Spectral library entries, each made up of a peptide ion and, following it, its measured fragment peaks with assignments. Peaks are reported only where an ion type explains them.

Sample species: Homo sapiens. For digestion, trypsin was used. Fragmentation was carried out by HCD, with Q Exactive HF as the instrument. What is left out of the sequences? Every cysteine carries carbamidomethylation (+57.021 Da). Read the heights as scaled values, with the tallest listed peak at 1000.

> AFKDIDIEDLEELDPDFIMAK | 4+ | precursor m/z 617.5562
[191.118,178] a_2
[201.123,543] y_2-NH3
[213.086,360] int. DP
[215.139,97] int. IE-CO
[218.150,95] y_2
[229.118,589] int. DI
[243.134,277] int. IE
[259.091,178] int. EE
[349.190,328] y_3
[358.161,311] int. DIE
[360.156,476] int. PDF
[411.214,540] y_7^2
[445.246,187] y_4-NH3
[462.229,95] b_4
[472.239,166] int. KDID
[473.241,225] int. PDFI
[487.202,209] int. EDLE
[575.317,220] b_5
[609.345,379] y_5
[690.343,843] b_6
[724.372,315] y_6
[803.426,307] b_7
[821.420,1000] y_7
[932.469,167] b_8
[936.451,247] y_8
[1047.503,532] b_9
Confidence: confident

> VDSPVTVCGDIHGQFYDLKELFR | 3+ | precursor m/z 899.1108
[197.128,271] int. PV
[215.102,367] b_2
[333.086,216] int. CGD
[435.269,157] y_3
[708.364,198] y_11^2
[776.901,289] y_12^2
[777.397,443] y_12^2+i
[805.496,452] y_6
[833.440,386] y_13^2
[919.459,240] y_15^2
[919.967,436] y_15^2+i
[990.967,200] y_16-NH3^2
[999.485,570] y_16^2
[1049.016,300] y_17^2
[1049.512,582] y_17^2+i
[1083.578,263] y_8
[1099.538,627] y_18^2
[1100.038,1000] y_18^2+i
[1149.070,177] y_19^2
[1149.574,278] y_19^2+i
[1197.600,320] y_20^2
[1230.646,239] y_9
[1415.718,741] y_11
[1552.798,334] y_12
Confidence: confident

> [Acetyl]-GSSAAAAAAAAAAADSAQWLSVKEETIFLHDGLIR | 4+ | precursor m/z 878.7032
[256.093,582] b_3-H2O
[285.156,472] int. AAAA
[327.130,739] b_4-H2O
[345.140,781] b_4
[416.178,1000] b_5
[458.308,497] y_4
[487.213,753] b_6
[540.240,271] b_7-H2O
[558.251,630] b_7
[629.292,251] b_8
[710.395,330] y_6
[823.478,260] y_7
[970.557,328] y_8
[1171.625,210] y_20^2
[1172.130,432] y_20^2+i
[1184.691,217] y_10
[1229.148,258] y_21^2
[1229.649,500] y_21^2+i
[1264.667,434] y_22^2
[1300.191,454] y_23^2
[1335.722,275] y_24^2
[1442.759,271] y_12
[1570.870,235] y_13
[1756.956,287] y_15
Confidence: confident